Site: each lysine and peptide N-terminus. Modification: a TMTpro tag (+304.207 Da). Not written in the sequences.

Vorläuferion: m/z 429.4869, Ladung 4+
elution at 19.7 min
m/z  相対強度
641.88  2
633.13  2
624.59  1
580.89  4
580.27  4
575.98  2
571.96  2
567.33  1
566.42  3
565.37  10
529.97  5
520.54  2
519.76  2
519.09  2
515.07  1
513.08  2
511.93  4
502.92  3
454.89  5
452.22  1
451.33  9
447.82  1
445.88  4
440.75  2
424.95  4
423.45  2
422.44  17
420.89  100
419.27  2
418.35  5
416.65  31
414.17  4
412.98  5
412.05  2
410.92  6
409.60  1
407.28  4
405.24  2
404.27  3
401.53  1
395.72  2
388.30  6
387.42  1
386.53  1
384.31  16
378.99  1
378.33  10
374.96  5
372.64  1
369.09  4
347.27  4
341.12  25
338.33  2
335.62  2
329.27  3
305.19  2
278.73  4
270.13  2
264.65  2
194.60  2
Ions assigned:
* 384.31 = b7+++
* 404.27 = y4++
* 422.44 = b8+++
* 451.33 = y1+
* 452.22 = y1+ 13C
* 454.89 = b5++
* 511.93 = b6++
* 529.97 = y6++
* 565.37 = y2+
* 566.42 = y2+ 13C
* 575.98 = b7++
* 580.27 = y7++
Sequence: NHTNHNQNK [firm]
PTMs: only the fixed ones; Calculated monoisotopic mass: 1713.9156 Da; Cleavages seen: 6 of 8; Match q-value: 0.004; Measured neutral mass: 1713.918 Da; Order not shown by the fragments: N1-H2, N4-H5

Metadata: Sample: Drosophila melanogaster. Sample conditions: material: larval brain; extract: streptavidin pull-down of biotinylated proteins. Digested with trypsin. Instrument and fragmentation method: Orbitrap Fusion Lumos, CID. Low-resolution MS/MS; allow 0.5 m/z on fragment masses.